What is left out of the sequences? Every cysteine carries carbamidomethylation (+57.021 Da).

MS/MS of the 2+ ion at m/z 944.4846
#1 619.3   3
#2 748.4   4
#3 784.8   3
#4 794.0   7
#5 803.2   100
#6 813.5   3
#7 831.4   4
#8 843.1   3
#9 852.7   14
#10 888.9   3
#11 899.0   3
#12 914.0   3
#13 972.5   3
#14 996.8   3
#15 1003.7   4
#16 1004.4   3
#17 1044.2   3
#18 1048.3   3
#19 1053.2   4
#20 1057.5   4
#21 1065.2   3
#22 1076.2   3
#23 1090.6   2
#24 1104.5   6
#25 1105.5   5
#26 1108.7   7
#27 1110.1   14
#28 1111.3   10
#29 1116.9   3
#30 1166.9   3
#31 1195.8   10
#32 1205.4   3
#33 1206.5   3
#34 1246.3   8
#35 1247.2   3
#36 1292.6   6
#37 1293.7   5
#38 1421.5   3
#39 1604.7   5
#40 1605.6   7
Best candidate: AIVPSGASTGIWEALEMR
Probability: 0.90
Mods: none | Molecular formula: C83H134N22O26S | Monoisotopic mass: 1886.9560 Da | Explained intensity: 53% | Backbone bonds with an ion: 6 of 17 | Protein's organism: Schizosaccharomyces pombe | Peptide ends: one end was not made by the enzyme | Order taken from the database: A1-I2, P4-A7, S8-T9, G10-W12, A14-R18
Peaks accounted for:
ion	m/z
y15(2+)	803.2
y16(2+)	852.7
y9	1104.5
y11	1292.6
y9 13C	1105.5
y11 13C	1293.7
y15	1604.7
y6	748.4
y5	619.3
a10	813.5

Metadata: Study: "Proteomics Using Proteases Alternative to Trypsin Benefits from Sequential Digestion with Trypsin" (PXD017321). Origin (species): Schizosaccharomyces pombe OY26. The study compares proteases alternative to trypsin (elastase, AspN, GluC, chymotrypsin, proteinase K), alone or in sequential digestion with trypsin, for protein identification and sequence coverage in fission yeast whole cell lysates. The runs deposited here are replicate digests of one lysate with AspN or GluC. Recorded for this sample: strain: oy26; material: whole cell lysate; extract: in-gel digest with AspN. Peptides were generated by digestion with Asp-N. The mass spectrometer used was LTQ Orbitrap Elite, with CID as the fragmentation method. Fragment tolerance: 0.5 m/z.